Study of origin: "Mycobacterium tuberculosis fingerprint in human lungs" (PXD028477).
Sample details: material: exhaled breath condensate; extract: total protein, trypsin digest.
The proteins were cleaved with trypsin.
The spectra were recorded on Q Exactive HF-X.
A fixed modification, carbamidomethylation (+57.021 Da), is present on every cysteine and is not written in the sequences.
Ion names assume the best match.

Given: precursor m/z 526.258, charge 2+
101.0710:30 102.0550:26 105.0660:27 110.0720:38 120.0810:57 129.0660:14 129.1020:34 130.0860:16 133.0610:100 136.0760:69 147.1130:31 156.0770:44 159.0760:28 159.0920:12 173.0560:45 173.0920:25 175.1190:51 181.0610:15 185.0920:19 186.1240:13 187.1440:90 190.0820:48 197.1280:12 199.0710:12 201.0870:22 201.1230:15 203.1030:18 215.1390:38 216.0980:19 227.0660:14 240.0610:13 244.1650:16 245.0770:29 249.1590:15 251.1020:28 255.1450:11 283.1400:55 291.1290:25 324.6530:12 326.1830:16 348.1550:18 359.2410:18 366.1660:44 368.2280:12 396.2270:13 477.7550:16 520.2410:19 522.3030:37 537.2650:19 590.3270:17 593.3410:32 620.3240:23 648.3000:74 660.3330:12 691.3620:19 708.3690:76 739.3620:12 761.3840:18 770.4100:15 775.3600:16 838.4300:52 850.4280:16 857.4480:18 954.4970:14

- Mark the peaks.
  102.0550 [a1] | 136.0760 [immonium Y] | 175.1190 [y1] | 227.0660 [b2-H2O] | 245.0770 [b2] | 359.2410 [y3] | 522.3030 [y4] | 593.3410 [y5] | 708.3690 [y6]

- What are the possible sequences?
  EDVDAYALR - 99%

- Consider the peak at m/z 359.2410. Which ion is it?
  Assignment for m/z 359.2410: y3, i.e. the last 3 residues (ALR), charge 1+.

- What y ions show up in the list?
  y1, y3, y4, y5 and y6.